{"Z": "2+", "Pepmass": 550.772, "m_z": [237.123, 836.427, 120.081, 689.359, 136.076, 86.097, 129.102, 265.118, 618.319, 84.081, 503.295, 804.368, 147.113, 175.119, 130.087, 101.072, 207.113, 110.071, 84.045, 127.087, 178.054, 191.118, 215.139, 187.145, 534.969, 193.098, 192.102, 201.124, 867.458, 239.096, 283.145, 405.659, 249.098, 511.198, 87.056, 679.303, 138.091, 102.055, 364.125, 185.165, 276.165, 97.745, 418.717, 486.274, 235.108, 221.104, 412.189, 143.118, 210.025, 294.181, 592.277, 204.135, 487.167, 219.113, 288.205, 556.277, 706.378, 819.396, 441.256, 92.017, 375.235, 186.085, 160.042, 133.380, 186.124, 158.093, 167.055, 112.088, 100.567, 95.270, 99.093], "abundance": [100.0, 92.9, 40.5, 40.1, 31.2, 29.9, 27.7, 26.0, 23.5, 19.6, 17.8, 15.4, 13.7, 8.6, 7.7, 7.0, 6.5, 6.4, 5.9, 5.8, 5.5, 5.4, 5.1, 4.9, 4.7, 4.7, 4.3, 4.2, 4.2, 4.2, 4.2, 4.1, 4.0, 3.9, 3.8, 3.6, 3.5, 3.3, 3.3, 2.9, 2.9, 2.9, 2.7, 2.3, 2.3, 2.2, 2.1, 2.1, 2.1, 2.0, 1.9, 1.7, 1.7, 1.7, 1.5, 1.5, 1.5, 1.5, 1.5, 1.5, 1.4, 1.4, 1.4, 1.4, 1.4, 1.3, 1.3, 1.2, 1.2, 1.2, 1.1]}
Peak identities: a2 (237.123), y7 (836.427), imm. F (120.081), y6 (689.359), imm. Y (136.076), b2 (265.118), y5 (618.319), y4 (503.295), y1 (175.119), imm. Q (101.072), imm. Q-NH3 (84.045), FA-CO internal (191.118), VT internal (201.124), y2 (276.165), y7++ (418.717), b3 (412.189), FA internal (219.113), y7-NH3 (819.396), y3 (375.235), y1-NH3 (158.093), imm. R-NH3 (112.088)
Peptide: TYFADQVTR
Match confidence: near certain, 99%
Formula: C49H73N13O16
Calculated monoisotopic mass: 1099.5298 Da
Matched intensity: 63%
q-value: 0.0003
Protein: Uncharacterized protein (SAMN05444388_109109, A0A1M5S3I2)
Organism: Flavobacterium johnsoniae
Measured neutral mass: 1099.529 Da

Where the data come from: In terms of species, the sample is from Flavobacterium johnsoniae. Enzyme used for proteolysis: trypsin. Data were collected on Q Exactive Plus. Charge deconvolution was applied to those fragments whose charge was readable.